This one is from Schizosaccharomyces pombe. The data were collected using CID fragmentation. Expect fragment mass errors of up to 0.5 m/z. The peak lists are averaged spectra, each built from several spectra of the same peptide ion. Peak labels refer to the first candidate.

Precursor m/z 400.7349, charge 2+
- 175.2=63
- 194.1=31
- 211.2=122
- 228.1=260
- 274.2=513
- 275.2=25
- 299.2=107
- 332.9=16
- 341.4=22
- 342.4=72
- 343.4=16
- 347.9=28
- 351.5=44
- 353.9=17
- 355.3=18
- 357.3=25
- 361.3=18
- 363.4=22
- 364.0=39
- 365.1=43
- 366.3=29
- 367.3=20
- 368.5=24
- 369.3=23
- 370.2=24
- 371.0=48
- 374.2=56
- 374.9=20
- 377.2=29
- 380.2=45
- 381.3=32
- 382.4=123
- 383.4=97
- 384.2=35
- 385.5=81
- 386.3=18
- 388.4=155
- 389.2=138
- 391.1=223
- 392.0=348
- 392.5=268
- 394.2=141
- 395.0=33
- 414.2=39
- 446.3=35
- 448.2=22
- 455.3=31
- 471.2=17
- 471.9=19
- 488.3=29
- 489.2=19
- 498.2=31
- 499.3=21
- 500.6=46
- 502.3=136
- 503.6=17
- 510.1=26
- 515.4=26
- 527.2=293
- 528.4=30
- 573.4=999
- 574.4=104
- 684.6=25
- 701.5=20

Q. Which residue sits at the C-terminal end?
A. The residue is arginine (R).

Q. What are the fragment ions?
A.
y5	573.4
y2	274.2
precursor-18^2	392.0
b5	527.2
b2	228.1
b4-18	394.2
y3	389.2
y4	502.3
b2-17	211.2
b3	299.2
y5 isotope	574.4
y1	175.2

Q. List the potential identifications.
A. VQAIDVR [99%]

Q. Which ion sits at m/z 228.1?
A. Ion: b2. m/z: 228.1. Corresponds to the first 2 residues (VQ), charge 1+.

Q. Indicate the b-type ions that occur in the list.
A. b2, b3 and b5.